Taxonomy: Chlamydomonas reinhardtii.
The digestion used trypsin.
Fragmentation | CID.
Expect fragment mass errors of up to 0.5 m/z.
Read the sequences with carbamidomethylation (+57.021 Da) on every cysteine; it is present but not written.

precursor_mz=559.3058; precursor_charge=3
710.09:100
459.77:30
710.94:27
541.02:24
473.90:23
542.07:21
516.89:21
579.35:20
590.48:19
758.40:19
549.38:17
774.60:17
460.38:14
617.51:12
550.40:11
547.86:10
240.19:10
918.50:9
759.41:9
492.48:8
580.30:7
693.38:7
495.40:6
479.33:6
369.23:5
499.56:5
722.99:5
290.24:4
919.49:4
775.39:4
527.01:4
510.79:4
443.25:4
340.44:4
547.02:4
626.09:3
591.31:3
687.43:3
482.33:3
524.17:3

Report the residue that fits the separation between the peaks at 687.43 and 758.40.
That is a gap of 70.97, so it matches alanine (A) (residue mass 71.04).

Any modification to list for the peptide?
No reportable modification.

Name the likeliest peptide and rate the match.
KKGEPFAPGANPLHGR - 99%

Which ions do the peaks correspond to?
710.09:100 y14^2
459.77:30 y9^2
710.94:27 ?
541.02:24 ?
473.90:23 y14^3
542.07:21 ?
516.89:21 y15^3
579.35:20 y5
590.48:19 ?
758.40:19 b7
549.38:17 b11^2
774.60:17 y15^2
460.38:14 ?
617.51:12 y12^2
550.40:11 ?
547.86:10 ?
240.19:10 b2-NH3
918.50:9 y9
759.41:9 b7 isotope
492.48:8 b10^2
580.30:7 y5 isotope
693.38:7 y6
495.40:6 y10^2
479.33:6 ?
369.23:5 y3
499.56:5 ?
722.99:5 b14^2
290.24:4 y5^2
919.49:4 y9 isotope
775.39:4 ?
527.01:4 ?
510.79:4 ?
443.25:4 b4
340.44:4 ?
547.02:4 ?
626.09:3 ?
591.31:3 ?
687.43:3 b6
482.33:3 y4
524.17:3 ?

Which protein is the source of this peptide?
Formate acetyltransferase (PFL, P37836), residues 64 to 79 (shared; other genes: 1).

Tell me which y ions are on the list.
y3, y4, y5, y6, y9, y10, y12, y14 and y15.